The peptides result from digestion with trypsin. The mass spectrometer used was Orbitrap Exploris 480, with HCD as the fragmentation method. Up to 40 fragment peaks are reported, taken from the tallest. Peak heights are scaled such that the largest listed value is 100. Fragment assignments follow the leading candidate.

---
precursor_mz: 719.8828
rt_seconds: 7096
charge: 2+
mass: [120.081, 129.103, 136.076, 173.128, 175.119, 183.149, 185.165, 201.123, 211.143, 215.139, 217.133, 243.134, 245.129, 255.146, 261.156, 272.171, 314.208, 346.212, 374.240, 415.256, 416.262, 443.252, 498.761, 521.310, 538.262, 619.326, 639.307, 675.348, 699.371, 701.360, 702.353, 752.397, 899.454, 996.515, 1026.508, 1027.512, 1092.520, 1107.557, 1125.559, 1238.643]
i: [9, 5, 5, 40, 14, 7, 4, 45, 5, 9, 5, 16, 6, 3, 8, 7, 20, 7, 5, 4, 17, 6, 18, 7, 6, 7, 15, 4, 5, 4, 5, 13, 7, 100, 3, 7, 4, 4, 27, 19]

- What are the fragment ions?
  y1+ = 175.119 | y4+ = 538.262 | y5+ = 639.307 | y6+ = 752.397 | y8+ = 996.515 | y8++ = 498.761 | y9+ = 1125.559 | y10+ = 1238.643 | b2+ = 201.123 | b3+ = 314.208 | b4+ = 443.252 | y9-H2O+ = 1107.557 | a2+ = 173.128 | a4+ = 415.256 | internal LT = 215.139 | internal PF-CO = 217.133 | internal IE = 243.134 | internal PF = 245.129 | F immonium = 120.081

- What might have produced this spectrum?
  * SIIEPFLTFSER | 99%

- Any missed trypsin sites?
  None.

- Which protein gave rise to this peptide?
  Peptidyl-dipeptidase (dcp, Q1MAP5, Rhizobium johnstonii), residues 227 to 238; number of other genes with the same peptide: 18.